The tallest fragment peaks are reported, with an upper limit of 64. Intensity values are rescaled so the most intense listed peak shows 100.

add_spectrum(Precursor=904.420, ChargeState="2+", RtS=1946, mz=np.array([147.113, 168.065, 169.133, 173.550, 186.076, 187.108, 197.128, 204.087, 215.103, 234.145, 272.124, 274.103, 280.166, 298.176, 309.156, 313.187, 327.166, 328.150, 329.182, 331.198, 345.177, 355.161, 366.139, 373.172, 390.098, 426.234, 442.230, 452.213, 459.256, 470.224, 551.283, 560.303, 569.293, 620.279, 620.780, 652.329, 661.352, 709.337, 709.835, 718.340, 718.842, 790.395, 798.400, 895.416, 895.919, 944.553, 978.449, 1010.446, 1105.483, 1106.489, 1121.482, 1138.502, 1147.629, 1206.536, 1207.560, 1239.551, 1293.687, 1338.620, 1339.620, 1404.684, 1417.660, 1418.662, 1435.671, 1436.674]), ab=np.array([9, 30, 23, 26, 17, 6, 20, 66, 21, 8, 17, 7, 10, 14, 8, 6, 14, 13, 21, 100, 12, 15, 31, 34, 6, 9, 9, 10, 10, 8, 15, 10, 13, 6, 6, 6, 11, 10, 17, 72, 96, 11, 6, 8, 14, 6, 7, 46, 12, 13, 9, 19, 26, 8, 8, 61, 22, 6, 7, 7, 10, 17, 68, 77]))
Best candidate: VDGTPVTQGM(+31.99)ETTQPSK
Estimated probability: 0.90
Modifications: dioxidation on M10 | Formula: C73H122N20O31S | Bonds covered: 14 of 16 | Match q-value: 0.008 | Observed mass: 1806.825 Da | Order taken from the database: V1-D2, G9-M10
Fragment ions: 147.113 = y(1) | 234.145 = y(2) | 331.198 = y(3) | 459.256 = y(4) | 560.303 = y(5) | 661.352 = y(6) | 790.395 = y(7) | 1010.446 = y(9) | 1138.502 = y(10) | 1239.551 = y(11) | 620.279 = y(11)(2+) | 1338.620 = y(12) | 1435.671 = y(13) | 718.340 = y(13)(2+) | 215.103 = b(2) | 272.124 = b(3) | 373.172 = b(4) | 470.224 = b(5) | 569.293 = b(6) | 798.400 = b(8) | 313.187 = y(3)-H2O | 442.230 = y(4)-NH3 | 1121.482 = y(10)-NH3 | 1417.660 = y(13)-H2O | 709.337 = y(13)-H2O(2+) | 355.161 = b(4)-H2O | 452.213 = b(5)-H2O | 551.283 = b(6)-H2O | 652.329 = b(7)-H2O | 187.108 = a(2) | 345.177 = a(4) | 895.416 = parent-H2O(2+) | 169.133 = internal PV-CO | 197.128 = internal PV | 274.103 = internal DGT | 280.166 = internal TPV-H2O | 298.176 = internal TPV | 309.156 = internal TQP-H2O | 327.166 = internal TQP | 329.182 = internal VTQ | 426.234 = internal PVTQ | 620.780 = y(11)(2+) isotope | 709.835 = y(13)-H2O(2+) isotope | 718.842 = y(13)(2+) isotope | 895.919 = parent-H2O(2+) isotope | 1339.620 = y(12) isotope | 1418.662 = y(13)-H2O isotope | 1436.674 = y(13) isotope

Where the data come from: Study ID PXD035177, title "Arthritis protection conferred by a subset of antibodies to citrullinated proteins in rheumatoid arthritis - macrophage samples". Material from Mus musculus was analysed. The study tests whether monoclonal anti-citrullinated protein antibodies from rheumatoid arthritis patients are pathogenic or protective in mouse arthritis models. For this dataset, proteins from LPS-stimulated mouse macrophages were immunoprecipitated with biotinylated monoclonal antibodies (E4, the L2 antibody and the E4 mutant) to compare which proteins each antibody binds. The digesting enzyme was trypsin. Instrument: Orbitrap Fusion Lumos, HCD.